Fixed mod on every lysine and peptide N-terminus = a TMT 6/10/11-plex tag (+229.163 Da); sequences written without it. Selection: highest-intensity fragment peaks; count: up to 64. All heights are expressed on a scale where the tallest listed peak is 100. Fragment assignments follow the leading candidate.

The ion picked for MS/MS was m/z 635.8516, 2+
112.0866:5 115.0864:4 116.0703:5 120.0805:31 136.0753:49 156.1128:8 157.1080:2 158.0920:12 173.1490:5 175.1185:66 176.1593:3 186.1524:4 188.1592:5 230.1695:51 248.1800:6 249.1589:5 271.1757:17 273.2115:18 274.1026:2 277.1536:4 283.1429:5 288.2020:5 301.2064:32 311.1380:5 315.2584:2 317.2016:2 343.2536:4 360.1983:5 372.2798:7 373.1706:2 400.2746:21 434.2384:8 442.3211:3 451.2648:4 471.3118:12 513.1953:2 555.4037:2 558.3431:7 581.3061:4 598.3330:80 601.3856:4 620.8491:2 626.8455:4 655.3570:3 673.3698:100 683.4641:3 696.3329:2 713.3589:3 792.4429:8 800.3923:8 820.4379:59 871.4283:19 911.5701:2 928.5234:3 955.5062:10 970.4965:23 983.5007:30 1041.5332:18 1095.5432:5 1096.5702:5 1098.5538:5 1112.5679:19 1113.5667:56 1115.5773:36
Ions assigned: y1 at 175.1185 | y2 at 288.2020 | y3 at 451.2648 | y4 at 598.3330 | y5 at 713.3589 | y6 at 800.3923 | y7 at 871.4283 | y8 at 970.4965 | b1 at 301.2064 | b2 at 400.2746 | b3 at 471.3118 | b4 at 558.3431 | b5 at 673.3698 | b6 at 820.4379 | b7 at 983.5007 | y1-H2O at 157.1080 | y1-NH3 at 158.0920 | y2-NH3 at 271.1757 | y3-NH3 at 434.2384 | y4-NH3 at 581.3061 | y5-NH3 at 696.3329 | b5-H2O at 655.3570 | a1 at 273.2115 | a2 at 372.2798 | a6 at 792.4429 | a7 at 955.5062 | precursor-H2O²⁺ at 626.8455 | internal-YL-CO at 249.1589 | internal-ASD at 274.1026 | internal-YL at 277.1536 | internal-FY-CO at 283.1429 | internal-FY at 311.1380 | internal-VASD at 373.1706 | internal-SDFY at 513.1953 | immonium R-NH3 at 112.0866 | immonium F at 120.0805 | immonium Y at 136.0753 | tag ion at 230.1695
ID: AVASDFYLR (prob. 99%)
PTMs: only the fixed ones | Mass error: -2.7 ppm | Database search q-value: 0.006 | Source protein: Protein mago nashi homolog 2 (MAGOHB, Q96A72) | Protein positions: 2-10 | Order not shown by the fragments: none

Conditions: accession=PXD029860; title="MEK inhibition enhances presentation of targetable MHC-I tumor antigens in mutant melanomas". Derived from Homo sapiens. Peptides were generated by digestion with trypsin. Tandem mass spectra were obtained on Orbitrap Exploris 480 by means of HCD fragmentation.